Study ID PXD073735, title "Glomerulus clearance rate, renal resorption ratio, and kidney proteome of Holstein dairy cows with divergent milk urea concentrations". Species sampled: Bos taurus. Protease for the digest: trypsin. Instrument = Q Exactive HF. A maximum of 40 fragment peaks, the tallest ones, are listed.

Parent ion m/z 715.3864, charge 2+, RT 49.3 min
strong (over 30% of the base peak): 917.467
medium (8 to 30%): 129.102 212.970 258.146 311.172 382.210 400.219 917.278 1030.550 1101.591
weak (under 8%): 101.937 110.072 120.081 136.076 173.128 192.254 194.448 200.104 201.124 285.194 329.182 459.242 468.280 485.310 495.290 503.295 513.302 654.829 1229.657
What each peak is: 503.295 [y4]; 917.467 [y8]; 459.242 [y8^2+]; 1030.550 [y9]; 1101.591 [y10]; 1229.657 [y12]; 201.124 [b2]; 258.146 [b3]; 329.182 [b4]; 400.219 [b5]; 513.302 [b6]; 311.172 [b4-18]; 382.210 [b5-18]; 495.290 [b6-18]; 173.128 [a2]; 485.310 [a6]; 200.104 [internal GAA]
Match: SLGAAIPTTDLQSR (confidence 0.90)
PTMs: none
Error: +0.7 ppm
Matched intensity: 75%
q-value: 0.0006
Organism: Bos taurus
Order taken from the database: S1-L2, P7-D10, L11-R14